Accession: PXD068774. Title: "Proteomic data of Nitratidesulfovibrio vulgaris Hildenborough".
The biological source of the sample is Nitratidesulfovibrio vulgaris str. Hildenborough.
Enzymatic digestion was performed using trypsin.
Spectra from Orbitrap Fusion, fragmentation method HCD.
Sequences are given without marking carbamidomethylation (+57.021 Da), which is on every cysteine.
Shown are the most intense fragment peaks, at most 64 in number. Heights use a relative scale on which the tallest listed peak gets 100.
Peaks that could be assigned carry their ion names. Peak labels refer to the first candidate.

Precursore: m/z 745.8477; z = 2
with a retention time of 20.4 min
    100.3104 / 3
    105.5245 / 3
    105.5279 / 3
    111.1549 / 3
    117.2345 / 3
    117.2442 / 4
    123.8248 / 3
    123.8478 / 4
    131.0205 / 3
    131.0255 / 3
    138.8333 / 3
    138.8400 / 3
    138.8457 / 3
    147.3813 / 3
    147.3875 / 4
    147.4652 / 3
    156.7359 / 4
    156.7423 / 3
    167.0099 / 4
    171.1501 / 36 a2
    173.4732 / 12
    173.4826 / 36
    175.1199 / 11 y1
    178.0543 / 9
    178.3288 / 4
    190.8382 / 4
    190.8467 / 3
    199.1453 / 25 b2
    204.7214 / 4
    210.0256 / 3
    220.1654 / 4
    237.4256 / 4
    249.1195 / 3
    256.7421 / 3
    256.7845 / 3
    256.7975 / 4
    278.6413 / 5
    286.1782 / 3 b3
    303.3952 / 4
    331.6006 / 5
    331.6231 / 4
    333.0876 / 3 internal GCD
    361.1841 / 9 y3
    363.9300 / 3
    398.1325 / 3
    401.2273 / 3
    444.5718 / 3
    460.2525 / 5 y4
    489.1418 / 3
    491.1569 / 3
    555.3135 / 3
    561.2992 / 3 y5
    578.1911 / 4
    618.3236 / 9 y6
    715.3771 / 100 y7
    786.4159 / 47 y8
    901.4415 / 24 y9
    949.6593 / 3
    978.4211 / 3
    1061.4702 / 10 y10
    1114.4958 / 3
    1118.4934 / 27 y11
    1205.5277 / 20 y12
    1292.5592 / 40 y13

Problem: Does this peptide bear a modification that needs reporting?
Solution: No, none to report.

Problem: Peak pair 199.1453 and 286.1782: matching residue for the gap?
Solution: Gap: 87.0329 | Match: serine (S) | Residue mass: 87.0320

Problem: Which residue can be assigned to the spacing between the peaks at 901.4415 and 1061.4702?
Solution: A difference of 160.0287 is observed; it matches cysteine (C) with carbamidomethylation, residue mass 160.0306.

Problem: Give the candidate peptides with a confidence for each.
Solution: VVSSGCDAPGTVADR, 0.99

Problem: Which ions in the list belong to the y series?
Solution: y1, y3, y4, y5, y6, y7, y8, y9, y10, y11, y12 and y13.

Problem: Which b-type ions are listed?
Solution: b2 and b3.